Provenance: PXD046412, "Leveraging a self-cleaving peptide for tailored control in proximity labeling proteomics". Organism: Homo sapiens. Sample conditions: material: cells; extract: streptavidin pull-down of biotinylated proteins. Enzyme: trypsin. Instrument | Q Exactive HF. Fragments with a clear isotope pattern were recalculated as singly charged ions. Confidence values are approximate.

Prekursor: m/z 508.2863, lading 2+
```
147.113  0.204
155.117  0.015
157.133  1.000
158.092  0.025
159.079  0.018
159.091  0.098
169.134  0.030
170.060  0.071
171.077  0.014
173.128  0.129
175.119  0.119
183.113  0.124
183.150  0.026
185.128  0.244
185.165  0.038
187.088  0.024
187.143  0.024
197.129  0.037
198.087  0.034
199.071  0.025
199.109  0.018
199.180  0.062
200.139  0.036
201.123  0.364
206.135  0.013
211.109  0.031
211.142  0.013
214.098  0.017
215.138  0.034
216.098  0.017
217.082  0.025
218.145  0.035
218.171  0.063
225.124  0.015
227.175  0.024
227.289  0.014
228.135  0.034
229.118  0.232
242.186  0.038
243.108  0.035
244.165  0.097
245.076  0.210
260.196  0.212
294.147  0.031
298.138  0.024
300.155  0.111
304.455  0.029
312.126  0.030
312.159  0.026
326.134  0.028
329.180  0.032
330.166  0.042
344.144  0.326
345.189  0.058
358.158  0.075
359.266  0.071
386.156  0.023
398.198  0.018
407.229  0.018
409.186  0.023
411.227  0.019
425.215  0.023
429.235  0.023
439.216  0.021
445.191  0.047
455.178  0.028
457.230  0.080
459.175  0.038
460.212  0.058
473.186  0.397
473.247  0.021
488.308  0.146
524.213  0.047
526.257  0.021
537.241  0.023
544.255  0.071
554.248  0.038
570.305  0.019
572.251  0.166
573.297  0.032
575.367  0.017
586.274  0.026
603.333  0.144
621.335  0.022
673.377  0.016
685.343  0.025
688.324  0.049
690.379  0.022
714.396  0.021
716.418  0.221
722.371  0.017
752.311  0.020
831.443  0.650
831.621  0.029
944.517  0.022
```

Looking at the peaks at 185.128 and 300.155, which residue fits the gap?
A difference of 115.027 is observed; it matches aspartate (D), residue mass 115.027.

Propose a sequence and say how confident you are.
ALDLDEVIK
How sure: 0.99

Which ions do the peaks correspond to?
- a2, 157.133
- y7, 831.443
- int(DLDE), 473.186
- int(LD-CO), 201.123
- int(DLD), 344.144
- b2, 185.128
- int(LD), 229.118
- y6, 716.418
- y2, 260.196
- int(DE), 245.076
- y1, 147.113
- y4, 488.308
- y5, 603.333
- b3, 300.155
- int(LDLD), 457.230
- int(LDE), 358.158
- y3, 359.266
- y2-H2O, 242.186
- int(DE-CO), 217.082

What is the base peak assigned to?
Ion: a2. m/z: 157.133. Corresponds to the first 2 residues (AL), charge 1+, minus CO.

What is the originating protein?
Aldehyde dehydrogenase X, mitochondrial (ALDH1B1, P30837), residues 136 to 144.

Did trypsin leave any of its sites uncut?
Zero.

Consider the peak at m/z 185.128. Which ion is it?
m/z 185.128 is b2: the first 2 residues (AL), charge 1+.